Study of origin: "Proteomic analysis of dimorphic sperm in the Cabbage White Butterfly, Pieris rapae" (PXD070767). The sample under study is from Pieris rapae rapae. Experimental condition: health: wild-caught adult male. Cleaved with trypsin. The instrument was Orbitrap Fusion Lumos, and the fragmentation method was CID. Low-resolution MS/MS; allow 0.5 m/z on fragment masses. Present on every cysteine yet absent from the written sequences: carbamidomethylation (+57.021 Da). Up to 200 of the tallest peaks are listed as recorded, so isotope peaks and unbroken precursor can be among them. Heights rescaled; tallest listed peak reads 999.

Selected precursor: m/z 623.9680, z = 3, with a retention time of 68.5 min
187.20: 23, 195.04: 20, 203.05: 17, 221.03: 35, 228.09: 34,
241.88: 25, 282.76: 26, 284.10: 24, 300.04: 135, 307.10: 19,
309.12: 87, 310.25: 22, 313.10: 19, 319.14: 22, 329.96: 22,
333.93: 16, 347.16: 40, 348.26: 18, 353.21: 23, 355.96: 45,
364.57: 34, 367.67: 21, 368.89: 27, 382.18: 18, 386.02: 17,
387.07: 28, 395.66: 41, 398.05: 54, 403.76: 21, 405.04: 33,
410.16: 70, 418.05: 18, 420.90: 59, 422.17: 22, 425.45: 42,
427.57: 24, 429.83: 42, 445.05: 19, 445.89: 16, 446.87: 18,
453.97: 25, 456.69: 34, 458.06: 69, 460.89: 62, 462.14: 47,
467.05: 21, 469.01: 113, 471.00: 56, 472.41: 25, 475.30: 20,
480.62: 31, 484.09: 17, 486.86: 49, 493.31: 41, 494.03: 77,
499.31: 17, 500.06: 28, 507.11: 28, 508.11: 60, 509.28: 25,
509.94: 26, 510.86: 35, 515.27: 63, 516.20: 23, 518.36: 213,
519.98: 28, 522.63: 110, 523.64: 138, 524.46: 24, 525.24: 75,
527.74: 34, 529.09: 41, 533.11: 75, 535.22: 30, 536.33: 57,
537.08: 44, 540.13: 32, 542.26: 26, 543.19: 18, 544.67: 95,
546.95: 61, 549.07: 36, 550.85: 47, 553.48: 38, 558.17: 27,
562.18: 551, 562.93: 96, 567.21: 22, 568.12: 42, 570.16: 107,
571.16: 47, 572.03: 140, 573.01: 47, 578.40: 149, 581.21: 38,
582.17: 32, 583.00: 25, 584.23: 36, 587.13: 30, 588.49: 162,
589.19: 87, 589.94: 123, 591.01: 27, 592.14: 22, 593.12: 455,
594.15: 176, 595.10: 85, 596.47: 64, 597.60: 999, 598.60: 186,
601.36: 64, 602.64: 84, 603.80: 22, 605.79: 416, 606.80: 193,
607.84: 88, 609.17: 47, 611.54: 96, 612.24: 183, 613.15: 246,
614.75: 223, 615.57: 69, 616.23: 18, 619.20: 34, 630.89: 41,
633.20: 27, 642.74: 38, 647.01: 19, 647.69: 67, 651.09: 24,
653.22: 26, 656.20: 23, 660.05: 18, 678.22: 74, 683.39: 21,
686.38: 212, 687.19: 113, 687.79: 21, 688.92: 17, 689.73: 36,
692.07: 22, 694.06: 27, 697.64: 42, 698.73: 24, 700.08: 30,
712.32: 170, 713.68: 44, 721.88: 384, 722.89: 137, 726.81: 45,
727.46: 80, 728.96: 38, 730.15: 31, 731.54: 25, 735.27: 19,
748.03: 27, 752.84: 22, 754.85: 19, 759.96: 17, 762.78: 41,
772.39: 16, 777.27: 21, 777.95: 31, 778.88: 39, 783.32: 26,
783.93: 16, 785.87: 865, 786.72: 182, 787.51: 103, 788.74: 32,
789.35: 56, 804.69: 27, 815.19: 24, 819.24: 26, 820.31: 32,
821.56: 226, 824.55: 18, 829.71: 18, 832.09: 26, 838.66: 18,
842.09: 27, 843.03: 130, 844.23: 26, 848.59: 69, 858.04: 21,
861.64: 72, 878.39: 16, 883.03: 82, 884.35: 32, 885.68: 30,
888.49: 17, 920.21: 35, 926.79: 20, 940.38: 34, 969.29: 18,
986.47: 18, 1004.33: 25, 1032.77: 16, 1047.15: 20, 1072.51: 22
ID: DAIQAIDVGM[+15.9949]EGHGVWR
Estimated probability: 0.95
Close rivals: nothing close
PTMs: oxidation on M10 | Elemental formula: C80H124N24O26S | Calculated mass: 1868.8839 Da | Cleavages seen: 7 of 16 | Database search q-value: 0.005 | Measured neutral mass: 1868.882 Da | Stretches of unproven order: D1-A2, G9-R17
Assigned peaks:
y14++	785.87
y15+++	562.18
y13++	721.88
y12++	686.38
b6	612.24
b3	300.04
y9++	522.63
b7	727.46